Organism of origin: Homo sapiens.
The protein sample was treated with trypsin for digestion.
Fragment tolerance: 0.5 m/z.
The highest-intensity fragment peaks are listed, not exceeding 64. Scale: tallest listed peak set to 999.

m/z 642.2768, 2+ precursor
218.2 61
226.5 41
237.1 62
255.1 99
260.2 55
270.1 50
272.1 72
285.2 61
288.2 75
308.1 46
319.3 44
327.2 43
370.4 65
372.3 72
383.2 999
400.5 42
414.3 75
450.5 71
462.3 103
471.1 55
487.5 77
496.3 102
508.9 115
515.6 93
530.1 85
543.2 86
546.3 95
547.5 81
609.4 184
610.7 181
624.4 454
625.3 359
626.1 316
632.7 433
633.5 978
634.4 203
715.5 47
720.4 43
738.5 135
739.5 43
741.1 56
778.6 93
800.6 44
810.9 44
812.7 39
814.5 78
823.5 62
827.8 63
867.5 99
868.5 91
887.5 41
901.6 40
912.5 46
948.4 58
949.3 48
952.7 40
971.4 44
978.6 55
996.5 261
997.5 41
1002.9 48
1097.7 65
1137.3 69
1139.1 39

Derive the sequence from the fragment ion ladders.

The 2+ precursor at m/z 642.2768 corresponds to a neutral mass of 1282.539 Da.

The y ladder begins at 19.018 (water plus a proton) and is read from the C-terminus:
y2 218.2: +199.2 = a gap, perhaps A + K/Q
y3 319.3: +101.1 = T
y(n) 462.3: +143.0 = an open gap
y(n) 609.4: +147.1 = possibly F, or M(+15.99)
y(n) 738.5: +129.1 = E
y(n) 867.5: +129.0 = E
y(n) 996.5: +129.0 = E
y(n) 1097.7: +101.2 = T
Last y ion to whole peptide (MH+): 185.8 = W

Stepping through the b ions from the N-terminus, beginning from a proton (1.007):
b2 288.2: +287.2 = a gap, perhaps M + R, or T + W
b4 546.3: +258.1 = possibly E + E

Partial sequence: WTEEE<147.1><143.0>T<199.2>.

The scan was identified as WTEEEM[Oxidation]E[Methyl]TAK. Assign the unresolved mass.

M[Oxidation] weighs 147.035, for the gap of 147.1.
E[Methyl] weighs 143.058, for the gap of 143.0.
AK weighs 199.132, for the gap of 199.2.
Total: 1282.539 Da calculated, 1282.539 Da from the precursor.

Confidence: fairly high, 90%
Annotation: 218.2 (y2+) | 260.2 (a2+) | 270.1 (b2-H2O+) | 288.2 (b2+) | 319.3 (y3+) | 462.3 (y4+) | 546.3 (b4+) | 609.4 (y5+) | 633.5 (precursor-H2O++) | 720.4 (y6-H2O+) | 738.5 (y6+) | 739.5 (y6+ iso1) | 867.5 (y7+) | 978.6 (y8-H2O+) | 996.5 (y8+) | 997.5 (y8+ iso1) | 1097.7 (y9+)